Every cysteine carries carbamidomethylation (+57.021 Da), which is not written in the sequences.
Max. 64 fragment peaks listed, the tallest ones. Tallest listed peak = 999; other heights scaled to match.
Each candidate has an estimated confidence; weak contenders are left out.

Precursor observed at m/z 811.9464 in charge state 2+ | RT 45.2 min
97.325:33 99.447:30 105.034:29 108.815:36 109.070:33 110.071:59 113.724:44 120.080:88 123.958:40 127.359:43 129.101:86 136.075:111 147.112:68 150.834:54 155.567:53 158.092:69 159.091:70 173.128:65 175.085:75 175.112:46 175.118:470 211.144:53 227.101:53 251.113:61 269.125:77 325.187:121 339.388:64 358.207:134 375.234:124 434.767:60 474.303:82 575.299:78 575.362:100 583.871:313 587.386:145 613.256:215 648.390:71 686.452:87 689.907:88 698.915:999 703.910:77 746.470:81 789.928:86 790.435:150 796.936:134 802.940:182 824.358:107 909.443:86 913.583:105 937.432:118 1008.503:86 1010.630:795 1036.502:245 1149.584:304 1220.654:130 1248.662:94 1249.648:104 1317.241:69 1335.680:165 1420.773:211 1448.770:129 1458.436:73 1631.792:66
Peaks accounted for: y12²⁺ (698.915), y9 (1010.630), y1 (175.118), y10²⁺ (583.871), b10 (1149.584), b9 (1036.502), b5 (613.256), a13 (1420.773), precursor-H2O²⁺ (802.940), b12 (1335.680), y5 (587.386), y3-NH3 (358.207), a11 (1220.654), b13 (1448.770), y3 (375.234), internal PNL (325.187), b8 (937.432), b7 (824.358), y8 (913.583), y10-NH3²⁺ (575.362), b11 (1248.662), y12-H2O²⁺ (689.907), y6 (686.452), a9 (1008.503), a8 (909.443), y4 (474.303), b10²⁺ (575.299), y11²⁺ (648.390), y1-NH3 (158.092)
Putative IDs:
1. (-18.01)-EDTERPNLVLVSLR | 0.50

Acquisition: The sample was sourced from Prevotella intermedia ATCC 25611 = DSM 20706. Recorded for this sample: strain: ATCC 25611; medium: brain-heart infusion and tryptic soy broth with hemin, vitamin K and cysteine; time: 24 h growth. The proteins underwent trypsin digestion. These spectra were measured on Orbitrap Fusion Lumos.